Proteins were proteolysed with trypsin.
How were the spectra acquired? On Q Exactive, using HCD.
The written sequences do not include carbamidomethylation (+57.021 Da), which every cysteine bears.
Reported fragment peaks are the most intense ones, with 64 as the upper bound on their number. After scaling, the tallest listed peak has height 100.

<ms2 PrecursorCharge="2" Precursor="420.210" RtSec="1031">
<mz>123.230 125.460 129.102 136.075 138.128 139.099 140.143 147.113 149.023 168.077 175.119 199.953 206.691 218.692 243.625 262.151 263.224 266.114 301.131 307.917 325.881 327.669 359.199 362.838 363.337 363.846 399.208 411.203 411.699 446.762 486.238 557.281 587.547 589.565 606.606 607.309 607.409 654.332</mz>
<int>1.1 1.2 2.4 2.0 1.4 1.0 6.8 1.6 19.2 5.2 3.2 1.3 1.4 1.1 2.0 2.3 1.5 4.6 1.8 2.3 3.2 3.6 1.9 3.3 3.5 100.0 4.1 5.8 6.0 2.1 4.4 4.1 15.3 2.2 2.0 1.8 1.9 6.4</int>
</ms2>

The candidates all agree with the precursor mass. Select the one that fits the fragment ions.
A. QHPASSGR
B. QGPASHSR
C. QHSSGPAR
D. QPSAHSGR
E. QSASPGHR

The peptide is QGPASHSR (B). b and y ions with a match: 1 for A, 8 for B, 1 for C, 1 for D and 1 for E.

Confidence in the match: 99%
Fragment annotation: 168.077 b2-H2O, 175.119 y1, 243.625 y4++, 262.151 y2, 266.114 b3-NH3, 327.669 y6++, 399.208 y3, 411.203 prec-H2O++, 411.699 prec-NH3++, 486.238 y4, 557.281 y5, 654.332 y6